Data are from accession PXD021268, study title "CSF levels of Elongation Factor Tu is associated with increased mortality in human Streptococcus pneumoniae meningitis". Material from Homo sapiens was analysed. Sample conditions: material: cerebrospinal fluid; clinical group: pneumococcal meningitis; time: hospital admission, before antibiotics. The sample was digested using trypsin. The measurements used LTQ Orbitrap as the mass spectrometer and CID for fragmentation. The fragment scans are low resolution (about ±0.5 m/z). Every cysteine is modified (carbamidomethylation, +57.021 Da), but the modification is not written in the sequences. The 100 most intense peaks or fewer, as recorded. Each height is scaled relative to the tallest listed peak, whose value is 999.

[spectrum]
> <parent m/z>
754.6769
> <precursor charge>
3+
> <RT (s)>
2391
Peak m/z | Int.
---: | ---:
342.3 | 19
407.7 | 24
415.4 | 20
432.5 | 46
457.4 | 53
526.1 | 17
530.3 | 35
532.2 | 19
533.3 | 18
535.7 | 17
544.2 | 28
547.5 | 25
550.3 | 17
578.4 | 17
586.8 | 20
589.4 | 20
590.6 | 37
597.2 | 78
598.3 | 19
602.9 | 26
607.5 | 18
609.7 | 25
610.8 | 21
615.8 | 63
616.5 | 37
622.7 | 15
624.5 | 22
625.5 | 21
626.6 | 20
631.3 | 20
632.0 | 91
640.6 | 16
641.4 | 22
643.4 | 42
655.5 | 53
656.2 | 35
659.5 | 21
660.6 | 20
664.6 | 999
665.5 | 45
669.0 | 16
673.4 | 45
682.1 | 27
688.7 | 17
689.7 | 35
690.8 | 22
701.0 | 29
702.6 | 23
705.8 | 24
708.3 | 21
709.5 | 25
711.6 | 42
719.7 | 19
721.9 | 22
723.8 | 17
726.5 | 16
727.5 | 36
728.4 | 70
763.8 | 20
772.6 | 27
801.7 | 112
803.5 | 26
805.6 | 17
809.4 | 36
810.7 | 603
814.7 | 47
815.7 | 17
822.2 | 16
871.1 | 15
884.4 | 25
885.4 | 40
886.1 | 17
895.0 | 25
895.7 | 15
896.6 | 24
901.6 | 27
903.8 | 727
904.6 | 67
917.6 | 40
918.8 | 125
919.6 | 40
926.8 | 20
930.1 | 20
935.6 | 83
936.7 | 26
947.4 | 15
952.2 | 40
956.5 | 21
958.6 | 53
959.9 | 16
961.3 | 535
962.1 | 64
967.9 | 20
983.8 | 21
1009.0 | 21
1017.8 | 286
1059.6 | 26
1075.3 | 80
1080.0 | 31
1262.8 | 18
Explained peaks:
y3	432.5
y4	547.5
y7	814.7
y8	901.6
y9	958.6
y13^2	664.6
y15^2	810.7
y16^2	903.8
y17^2	961.3
y18^2	1017.8
y19^2	1075.3
b4	457.4
b5	643.4
b6	772.6
b7	935.6
y15-18^2	801.7
b7-18	917.6
y7 M+1	815.7
b7 M+1	936.7
Proposed sequence: LDLDWEYPGSQGSPAVDKER
Reliability: secure, 99%
Close rivals: n/a
Modified residues: none
Chemical formula: C99H148N26O35
Intensity explained: 62%
Bonds covered: 12 of 19
Source protein: Chitotriosidase-1 (CHIT1, Q13231)
Position in protein: 135-154
Precursor neutral mass: 2261.009 Da